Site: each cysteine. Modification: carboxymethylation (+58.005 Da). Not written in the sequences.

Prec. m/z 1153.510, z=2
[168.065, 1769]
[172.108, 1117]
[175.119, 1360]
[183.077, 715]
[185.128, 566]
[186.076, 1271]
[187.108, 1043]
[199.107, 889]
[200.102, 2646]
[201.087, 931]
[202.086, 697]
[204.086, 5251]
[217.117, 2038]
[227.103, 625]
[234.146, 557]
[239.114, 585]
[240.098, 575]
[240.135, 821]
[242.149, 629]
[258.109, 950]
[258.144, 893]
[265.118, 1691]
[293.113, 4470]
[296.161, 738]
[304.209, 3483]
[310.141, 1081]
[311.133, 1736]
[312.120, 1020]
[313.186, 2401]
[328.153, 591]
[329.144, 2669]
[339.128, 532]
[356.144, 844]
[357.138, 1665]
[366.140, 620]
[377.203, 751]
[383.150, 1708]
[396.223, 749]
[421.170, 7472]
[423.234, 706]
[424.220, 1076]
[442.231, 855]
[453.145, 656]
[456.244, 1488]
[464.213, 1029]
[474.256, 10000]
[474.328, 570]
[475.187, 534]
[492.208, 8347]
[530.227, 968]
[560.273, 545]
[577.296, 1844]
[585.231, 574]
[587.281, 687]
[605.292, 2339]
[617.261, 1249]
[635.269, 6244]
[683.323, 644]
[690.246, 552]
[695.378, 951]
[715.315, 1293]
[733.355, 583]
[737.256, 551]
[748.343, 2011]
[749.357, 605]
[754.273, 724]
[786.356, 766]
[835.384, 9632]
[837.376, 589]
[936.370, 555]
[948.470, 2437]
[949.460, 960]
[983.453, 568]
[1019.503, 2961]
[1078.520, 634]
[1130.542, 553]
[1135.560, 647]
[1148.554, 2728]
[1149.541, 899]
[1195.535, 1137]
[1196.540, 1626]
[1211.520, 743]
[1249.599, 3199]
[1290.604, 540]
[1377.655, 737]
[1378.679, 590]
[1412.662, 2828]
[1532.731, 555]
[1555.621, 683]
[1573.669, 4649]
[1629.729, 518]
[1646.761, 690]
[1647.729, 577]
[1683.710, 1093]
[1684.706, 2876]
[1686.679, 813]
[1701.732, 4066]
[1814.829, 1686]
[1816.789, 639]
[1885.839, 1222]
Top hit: YEQAIQCYTEAISLCPTEK, high, 99%
Chemical formula: C99H152N22O37S2
Calculated mass: 2305.0130 Da
Intensity explained: 67%
Bonds covered: 14 of 18
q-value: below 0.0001
Ion assignments: 172.108 internal-QA-CO; 183.077 internal-EA-H2O; 185.128 internal-AI; 199.107 internal-PT; 200.102 internal-QA; 201.087 internal-EA; 240.098 internal-EQ-H2O; 242.149 internal-IQ; 258.109 internal-EQ; 258.144 y2-H2O; 265.118 a2; 293.113 b2; 310.141 internal-PTE-H2O; 311.133 internal-EQA-H2O; 313.186 internal-QAI; 328.153 internal-PTE; 329.144 internal-EQA; 377.203 y3; 421.170 b3; 442.231 internal-EQAI; 453.145 internal-QCY; 456.244 y4-H2O; 464.213 a4; 474.256 y4; 475.187 b4-NH3; 492.208 b4; 577.296 a5; 587.281 b5-H2O; 605.292 b5; 617.261 y5-H2O; 635.269 y5; 733.355 b6; 835.384 y7; 948.470 y8; 1019.503 y9; 1130.542 y10-H2O; 1148.554 y10; 1249.599 y11; 1412.662 y12; 1573.669 y13; 1683.710 y14-H2O; 1684.706 y14-NH3; 1701.732 y14; 1814.829 y15; 1885.839 y16

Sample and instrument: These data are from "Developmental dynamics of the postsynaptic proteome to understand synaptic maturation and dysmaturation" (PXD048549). The study's record names Callithrix jacchus and Mus musculus. Experimental condition: health: normal; time: adult; extract: postsynaptic density fraction. Enzyme: trypsin. Measured on Q Exactive HF-X (HCD).